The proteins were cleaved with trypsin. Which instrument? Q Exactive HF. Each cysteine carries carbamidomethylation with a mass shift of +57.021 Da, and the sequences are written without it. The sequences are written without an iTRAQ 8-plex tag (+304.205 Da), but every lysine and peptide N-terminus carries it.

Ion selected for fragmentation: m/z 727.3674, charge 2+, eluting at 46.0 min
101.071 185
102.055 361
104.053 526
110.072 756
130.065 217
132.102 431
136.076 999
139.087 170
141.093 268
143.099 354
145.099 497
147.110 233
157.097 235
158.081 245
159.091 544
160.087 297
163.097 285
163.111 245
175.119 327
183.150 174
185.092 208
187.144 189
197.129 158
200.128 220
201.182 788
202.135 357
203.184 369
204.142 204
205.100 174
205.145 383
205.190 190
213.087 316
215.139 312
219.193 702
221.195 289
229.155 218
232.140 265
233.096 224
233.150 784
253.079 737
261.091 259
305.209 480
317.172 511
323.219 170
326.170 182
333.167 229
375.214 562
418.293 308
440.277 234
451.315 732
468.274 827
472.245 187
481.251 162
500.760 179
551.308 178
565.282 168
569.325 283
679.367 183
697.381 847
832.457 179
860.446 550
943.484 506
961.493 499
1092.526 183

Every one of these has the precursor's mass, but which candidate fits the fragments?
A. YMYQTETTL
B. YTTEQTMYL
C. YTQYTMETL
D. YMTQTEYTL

The peptide is YTQYTMETL (C).

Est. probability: 99%
Fragment ions: y1+ +L 132.102; y2+ +T 233.150; b1+ +Y 468.274; b2+ +T 569.325; b3+ +Q 697.381; b4+ +Y 860.446; b5+ +T 961.493; b6+ +M 1092.526; y2-H2O+ 215.139; b2-H2O+ 551.308; b3-H2O+ 679.367; b5-H2O+ 943.484; a1+ 440.277; Q immonium 101.071; E immonium 102.055; M immonium 104.053; Y immonium 136.076